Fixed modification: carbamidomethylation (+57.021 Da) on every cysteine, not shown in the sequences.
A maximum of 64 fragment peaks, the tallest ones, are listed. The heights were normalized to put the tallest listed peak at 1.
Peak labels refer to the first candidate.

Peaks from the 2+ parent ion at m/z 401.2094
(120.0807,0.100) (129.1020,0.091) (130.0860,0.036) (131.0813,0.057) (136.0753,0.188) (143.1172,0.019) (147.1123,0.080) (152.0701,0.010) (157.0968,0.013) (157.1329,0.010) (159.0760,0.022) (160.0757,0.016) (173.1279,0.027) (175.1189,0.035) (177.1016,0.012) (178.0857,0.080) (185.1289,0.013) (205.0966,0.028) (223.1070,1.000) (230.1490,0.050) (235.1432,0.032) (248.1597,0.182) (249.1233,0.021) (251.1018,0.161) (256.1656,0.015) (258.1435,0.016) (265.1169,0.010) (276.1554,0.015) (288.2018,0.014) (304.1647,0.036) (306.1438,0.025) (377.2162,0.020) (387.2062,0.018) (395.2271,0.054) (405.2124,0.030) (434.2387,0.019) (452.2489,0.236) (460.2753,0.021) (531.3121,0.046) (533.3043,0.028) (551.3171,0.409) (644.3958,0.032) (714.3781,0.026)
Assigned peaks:
147.1123: y1 +K
248.1597: y2 +T
395.2271: y3 +F
452.2489: y4 +G
551.3171: y5 +V
714.3781: y6 +Y
251.1018: b2 +SY
129.1020: y1-H2O
130.0860: y1-NH3
230.1490: y2-H2O
377.2162: y3-H2O
434.2387: y4-H2O
533.3043: y5-H2O
223.1070: a2
157.0968: VG internal
177.1016: GF-CO internal
205.0966: GF internal
249.1233: FT internal
304.1647: VGF internal
306.1438: GFT internal
405.2124: VGFT internal
120.0807: immonium F
136.0753: immonium Y
Candidates, best first:
* SYVGFTK - high
Formula: C38H56N8O11; Theoretical neutral mass: 800.4069 Da; Share of listed intensity explained: 85%; Backbone bonds with an ion: 6 of 6; Precursor neutral mass: 800.404 Da

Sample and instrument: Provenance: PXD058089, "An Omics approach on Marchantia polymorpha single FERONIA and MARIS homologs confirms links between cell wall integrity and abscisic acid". The sample is from Marchantia polymorpha. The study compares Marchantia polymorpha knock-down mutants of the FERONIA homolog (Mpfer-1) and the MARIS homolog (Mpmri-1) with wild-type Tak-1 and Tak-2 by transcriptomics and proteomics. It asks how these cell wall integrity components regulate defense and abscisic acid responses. Sample conditions: run type: fraction series; material: thallus with rhizoids; pooled conditions: Tak-1, Tak-2, Mpfer-1, Mpmri-1; extract: strong cation exchange fractionation; fraction: SCX fraction 7. The protein sample was treated with trypsin for digestion. Peptides were fragmented with HCD and the spectra were recorded on Q Exactive Plus.